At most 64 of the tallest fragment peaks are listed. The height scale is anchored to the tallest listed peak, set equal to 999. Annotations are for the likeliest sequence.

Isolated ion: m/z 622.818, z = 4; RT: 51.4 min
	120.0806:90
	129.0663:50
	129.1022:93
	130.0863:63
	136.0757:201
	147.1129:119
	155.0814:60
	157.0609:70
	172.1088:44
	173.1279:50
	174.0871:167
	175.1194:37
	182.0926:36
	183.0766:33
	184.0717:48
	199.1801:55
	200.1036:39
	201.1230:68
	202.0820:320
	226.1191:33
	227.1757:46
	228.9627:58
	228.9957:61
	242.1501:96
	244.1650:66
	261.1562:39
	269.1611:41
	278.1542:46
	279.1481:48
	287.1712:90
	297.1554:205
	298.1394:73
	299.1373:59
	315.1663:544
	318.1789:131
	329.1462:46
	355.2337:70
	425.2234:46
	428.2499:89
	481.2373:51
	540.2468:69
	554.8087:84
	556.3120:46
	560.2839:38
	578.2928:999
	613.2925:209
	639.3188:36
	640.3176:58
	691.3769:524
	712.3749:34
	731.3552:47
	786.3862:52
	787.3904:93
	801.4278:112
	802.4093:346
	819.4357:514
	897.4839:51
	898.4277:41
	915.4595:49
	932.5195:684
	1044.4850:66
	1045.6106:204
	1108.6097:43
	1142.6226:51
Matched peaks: 120.0806 = imm F | 174.0871 = a2+ | 175.1194 = y1+ | 184.0717 = b2-H2O+ | 202.0820 = b2+ | 554.8087 = y9++ | 712.3749 = y12-NH3++ | 1108.6097 = y9+
Sequence: NSSTVM(+15.99)IADIQGFPTDKLHEIR
Certainty: 60%

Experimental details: Sample conditions: organism: Metallosphaera javensis and Candidatus Micrarchaeota ARM-1; material: whole cells; treatment: co-culture with symbiont ARM-1. Digest: trypsin. Data were collected with HCD fragmentation on Orbitrap Exploris 480.